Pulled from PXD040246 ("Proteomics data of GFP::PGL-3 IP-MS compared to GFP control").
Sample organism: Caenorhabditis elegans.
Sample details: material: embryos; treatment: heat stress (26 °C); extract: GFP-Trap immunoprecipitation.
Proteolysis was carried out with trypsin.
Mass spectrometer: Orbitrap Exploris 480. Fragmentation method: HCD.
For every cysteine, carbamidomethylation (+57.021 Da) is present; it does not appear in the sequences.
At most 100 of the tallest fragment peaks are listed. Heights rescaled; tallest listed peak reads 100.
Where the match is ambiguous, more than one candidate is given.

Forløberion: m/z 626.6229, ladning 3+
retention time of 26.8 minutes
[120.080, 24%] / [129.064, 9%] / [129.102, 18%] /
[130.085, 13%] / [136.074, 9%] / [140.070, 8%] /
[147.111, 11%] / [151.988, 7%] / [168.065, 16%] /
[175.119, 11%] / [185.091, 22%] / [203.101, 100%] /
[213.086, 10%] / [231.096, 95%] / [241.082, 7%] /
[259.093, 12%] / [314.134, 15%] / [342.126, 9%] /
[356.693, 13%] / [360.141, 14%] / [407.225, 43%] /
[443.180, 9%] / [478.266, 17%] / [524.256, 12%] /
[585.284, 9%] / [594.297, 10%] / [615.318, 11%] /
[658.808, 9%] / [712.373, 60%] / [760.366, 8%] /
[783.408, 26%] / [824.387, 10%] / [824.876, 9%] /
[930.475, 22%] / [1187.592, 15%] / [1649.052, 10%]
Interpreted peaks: 120.080 [imm F], 129.102 [y(1)-H2O], 130.085 [y(1)-NH3], 136.074 [imm Y], 147.111 [y(1)], 203.101 [a(2)], 213.086 [b(2)-H2O], 231.096 [b(2)], 241.082 [internal EE-H2O], 259.093 [internal EE], 342.126 [b(3)-H2O], 356.693 [y(6)(2+)], 360.141 [b(3)], 407.225 [y(3)], 443.180 [b(4)-H2O], 478.266 [y(4)], 585.284 [y(10)-H2O(2+)], 594.297 [y(10)(2+)], 615.318 [y(5)], 658.808 [y(11)(2+)], 712.373 [y(6)], 783.408 [y(7)], 824.387 [y(14)(2+)], 930.475 [y(8)], 1187.592 [y(10)]
Hits:
  TEETTEEQFAPHAPYK (prob. 0.99)
Modified residues: none; Molecular formula: C83H120N20O30; Theoretical neutral mass: 1876.8479 Da; Precursor error: -0.6 ppm; Matched intensity: 82%; Cleavages seen: 11 of 15; Source protein: GEX Interacting protein (gei-15, G4SI07); Residues: 313-328; Stretches of unproven order: T1-E2, E7-Q8, P14-Y15